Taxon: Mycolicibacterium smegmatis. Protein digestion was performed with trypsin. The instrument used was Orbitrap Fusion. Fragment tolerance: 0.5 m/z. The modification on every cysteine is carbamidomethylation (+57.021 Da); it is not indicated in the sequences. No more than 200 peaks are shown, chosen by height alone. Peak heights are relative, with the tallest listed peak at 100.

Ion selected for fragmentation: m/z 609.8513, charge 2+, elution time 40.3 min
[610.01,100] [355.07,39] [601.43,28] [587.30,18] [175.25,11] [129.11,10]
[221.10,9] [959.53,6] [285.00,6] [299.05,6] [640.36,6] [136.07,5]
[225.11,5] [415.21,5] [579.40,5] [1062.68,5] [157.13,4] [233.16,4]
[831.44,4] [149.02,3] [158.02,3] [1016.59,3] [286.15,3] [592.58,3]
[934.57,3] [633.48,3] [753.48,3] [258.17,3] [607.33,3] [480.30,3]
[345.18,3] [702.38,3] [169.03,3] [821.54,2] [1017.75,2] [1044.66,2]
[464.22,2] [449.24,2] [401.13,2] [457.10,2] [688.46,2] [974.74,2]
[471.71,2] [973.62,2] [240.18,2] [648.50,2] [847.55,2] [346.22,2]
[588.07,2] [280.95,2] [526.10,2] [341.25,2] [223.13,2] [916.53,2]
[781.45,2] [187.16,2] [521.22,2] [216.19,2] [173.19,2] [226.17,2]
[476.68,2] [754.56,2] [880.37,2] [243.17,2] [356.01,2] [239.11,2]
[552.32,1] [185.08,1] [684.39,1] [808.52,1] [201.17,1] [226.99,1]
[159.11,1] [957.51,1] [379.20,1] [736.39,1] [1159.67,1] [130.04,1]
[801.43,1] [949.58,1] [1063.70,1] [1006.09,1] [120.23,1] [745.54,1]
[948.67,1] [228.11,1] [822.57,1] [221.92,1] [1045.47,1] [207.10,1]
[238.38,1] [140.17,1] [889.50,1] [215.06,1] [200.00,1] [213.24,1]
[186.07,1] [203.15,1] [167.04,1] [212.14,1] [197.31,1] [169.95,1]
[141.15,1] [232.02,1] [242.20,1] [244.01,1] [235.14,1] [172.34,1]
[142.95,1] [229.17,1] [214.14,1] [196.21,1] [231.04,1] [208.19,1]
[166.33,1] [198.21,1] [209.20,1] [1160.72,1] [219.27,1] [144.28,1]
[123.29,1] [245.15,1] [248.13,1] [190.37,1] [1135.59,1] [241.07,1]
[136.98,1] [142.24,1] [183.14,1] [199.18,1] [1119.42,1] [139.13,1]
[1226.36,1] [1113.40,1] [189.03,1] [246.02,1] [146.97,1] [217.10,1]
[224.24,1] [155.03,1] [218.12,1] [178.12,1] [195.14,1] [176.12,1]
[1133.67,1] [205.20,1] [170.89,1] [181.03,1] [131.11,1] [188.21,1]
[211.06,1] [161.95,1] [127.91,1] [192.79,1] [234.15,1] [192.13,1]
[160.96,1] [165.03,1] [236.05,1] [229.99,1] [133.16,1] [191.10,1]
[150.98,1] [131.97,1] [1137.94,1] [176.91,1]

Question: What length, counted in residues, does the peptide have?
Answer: It contains 10 residues.

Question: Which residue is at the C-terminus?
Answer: It is arginine (R).

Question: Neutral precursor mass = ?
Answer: 1217.688 Da. Working: subtract the proton mass 1.00728 from the m/z, then multiply by 2.

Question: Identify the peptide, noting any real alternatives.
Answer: RQILELYGAR (confidence 99%)

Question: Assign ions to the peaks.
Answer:
y1: 175.25
y5: 579.40
y6++: 355.07
y7: 821.54
y8: 934.57
y9: 1062.68
b5: 640.36
b6: 753.48
b8: 973.62
y1-H2O: 157.13
y4-NH3: 449.24
b6-NH3: 736.39
a1: 129.11
a9: 1016.59
imm. Y: 136.07
b6 13C: 754.56
y7 13C: 822.57
y9 13C: 1063.70

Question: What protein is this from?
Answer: O-phosphoserine sulfhydrylase (cysM, A0R1X2), residues 110 to 119.

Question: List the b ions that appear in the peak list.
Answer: b5, b6 and b8.

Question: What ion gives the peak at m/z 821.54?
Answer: The peak at m/z 821.54 belongs to y7, i.e. the last 7 residues (LELYGAR), charge 1+.

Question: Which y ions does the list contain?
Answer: y1, y5, y6, y7, y8 and y9.